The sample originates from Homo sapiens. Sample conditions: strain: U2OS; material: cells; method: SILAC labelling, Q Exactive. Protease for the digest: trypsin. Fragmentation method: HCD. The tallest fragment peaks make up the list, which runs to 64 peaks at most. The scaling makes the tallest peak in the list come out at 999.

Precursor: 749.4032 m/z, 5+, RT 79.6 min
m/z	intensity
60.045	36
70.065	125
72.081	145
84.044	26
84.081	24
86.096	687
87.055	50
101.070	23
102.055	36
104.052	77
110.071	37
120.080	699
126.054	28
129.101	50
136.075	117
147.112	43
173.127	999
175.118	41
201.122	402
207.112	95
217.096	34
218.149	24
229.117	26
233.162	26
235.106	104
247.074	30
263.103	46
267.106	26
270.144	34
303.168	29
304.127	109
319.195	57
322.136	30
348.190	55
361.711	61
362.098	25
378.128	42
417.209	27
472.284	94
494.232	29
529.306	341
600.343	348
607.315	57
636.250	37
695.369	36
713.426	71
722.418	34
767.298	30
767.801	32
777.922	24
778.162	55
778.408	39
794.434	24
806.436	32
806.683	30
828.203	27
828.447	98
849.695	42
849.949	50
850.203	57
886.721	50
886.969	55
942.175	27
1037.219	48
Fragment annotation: 147.112 = y1 +K, 218.149 = y2 +A, 319.195 = y3 +T, 695.369 = y6 +NYV, 794.434 = y7 +V, 201.122 = b2 +SL, 348.190 = b3 +F, 129.101 = y1-H2O, 417.209 = b4-H2O, 60.045 = a1, 173.127 = a2, 207.112 = internal-FS-CO, 217.096 = internal-FS-H2O, 229.117 = internal-EV, 235.106 = internal-FS, 304.127 = internal-FSS-H2O, 322.136 = internal-FSS, 72.081 = imm(V), 84.044 = imm(E-H2O), 84.081 = imm(K-NH3), 86.096 = imm(L/I), 87.055 = imm(N), 102.055 = imm(E), 110.071 = imm(H), 120.080 = imm(F), 136.075 = imm(Y)
Proposed peptides:
* SLFSSIGEVESAKLIRDKVAGHSLGYGFVNYVTAK (prob. 60%)